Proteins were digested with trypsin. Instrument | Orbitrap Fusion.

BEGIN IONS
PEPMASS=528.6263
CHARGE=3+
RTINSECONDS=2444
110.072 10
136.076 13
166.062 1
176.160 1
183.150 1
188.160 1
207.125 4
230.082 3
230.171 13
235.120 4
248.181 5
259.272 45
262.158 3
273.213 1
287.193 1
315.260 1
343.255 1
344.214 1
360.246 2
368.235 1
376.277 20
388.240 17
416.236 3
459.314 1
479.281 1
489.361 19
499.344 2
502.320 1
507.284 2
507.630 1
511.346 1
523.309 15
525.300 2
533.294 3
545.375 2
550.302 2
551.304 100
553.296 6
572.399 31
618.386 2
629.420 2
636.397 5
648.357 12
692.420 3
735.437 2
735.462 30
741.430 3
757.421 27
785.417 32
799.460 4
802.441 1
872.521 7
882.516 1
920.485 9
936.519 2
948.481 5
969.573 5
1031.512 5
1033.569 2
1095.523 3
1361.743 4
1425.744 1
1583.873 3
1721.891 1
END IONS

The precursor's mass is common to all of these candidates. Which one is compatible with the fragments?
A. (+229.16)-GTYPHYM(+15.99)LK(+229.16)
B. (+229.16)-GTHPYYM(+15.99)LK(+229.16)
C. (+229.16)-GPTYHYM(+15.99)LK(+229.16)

A, i.e. (+229.16)-GTYPHYM(+15.99)LK(+229.16).

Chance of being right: 0.99
What each peak is: 376.28 is y1, 489.36 is y2, 636.40 is y3, 799.46 is y4, 936.52 is y5, 1033.57 is y6, 287.19 is b1, 388.24 is b2, 551.30 is b3, 648.36 is b4, 785.42 is b5, 948.48 is b6, 1095.52 is b7, 572.40 is y3-CH4SO, 618.39 is y3-H2O, 735.46 is y4-CH4SO, 872.52 is y5-CH4SO, 969.57 is y6-CH4SO, 533.29 is b3-H2O, 1031.51 is b7-CH4SO, 360.25 is a2, 523.31 is a3, 757.42 is a5, 920.49 is a6, 1583.87 is prec, 207.13 is int PH-CO, 235.12 is int PH, 110.07 is immonium H, 136.08 is immonium Y, 230.17 is cleaved tag